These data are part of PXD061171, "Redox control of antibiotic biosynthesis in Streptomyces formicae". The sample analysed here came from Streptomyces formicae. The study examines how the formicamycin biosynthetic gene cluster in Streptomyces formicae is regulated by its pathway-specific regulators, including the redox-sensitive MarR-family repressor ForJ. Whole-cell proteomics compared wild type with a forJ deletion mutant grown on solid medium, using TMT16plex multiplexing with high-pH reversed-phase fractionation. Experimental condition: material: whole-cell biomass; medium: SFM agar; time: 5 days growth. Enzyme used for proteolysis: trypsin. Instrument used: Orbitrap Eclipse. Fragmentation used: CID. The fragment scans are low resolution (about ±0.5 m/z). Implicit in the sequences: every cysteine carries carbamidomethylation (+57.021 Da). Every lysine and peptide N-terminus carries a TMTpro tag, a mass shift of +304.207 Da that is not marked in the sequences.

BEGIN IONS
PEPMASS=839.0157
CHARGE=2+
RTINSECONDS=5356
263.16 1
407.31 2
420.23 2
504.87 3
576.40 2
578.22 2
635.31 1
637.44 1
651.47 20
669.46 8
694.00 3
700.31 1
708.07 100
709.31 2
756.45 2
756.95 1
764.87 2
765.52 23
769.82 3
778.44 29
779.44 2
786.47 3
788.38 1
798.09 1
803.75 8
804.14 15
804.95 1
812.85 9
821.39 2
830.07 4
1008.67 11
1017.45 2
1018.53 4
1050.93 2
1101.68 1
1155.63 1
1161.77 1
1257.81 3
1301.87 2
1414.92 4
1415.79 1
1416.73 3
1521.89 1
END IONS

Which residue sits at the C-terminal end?
Phenylalanine, written F.

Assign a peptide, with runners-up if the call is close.
DGVKPPVIPF
Confidence in the match: secure, 99%
Other contenders: -

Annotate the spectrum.
- 263.16: y_2
- 420.23: b_1
- 576.40: b_3
- 651.47: b_7++ or y_6-H2O
- 669.46: y_6
- 708.07: b_8++
- 830.07: p-H2O++
- 1008.67: b_4
- 1257.81: y_9
- 1301.87: b_7
- 1414.92: b_8
- 1415.79: b_8 M+1

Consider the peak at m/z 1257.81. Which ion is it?
The signal at m/z 1257.81 is annotated y_9: the last 9 residues (GVKPPVIPF), charge 1+.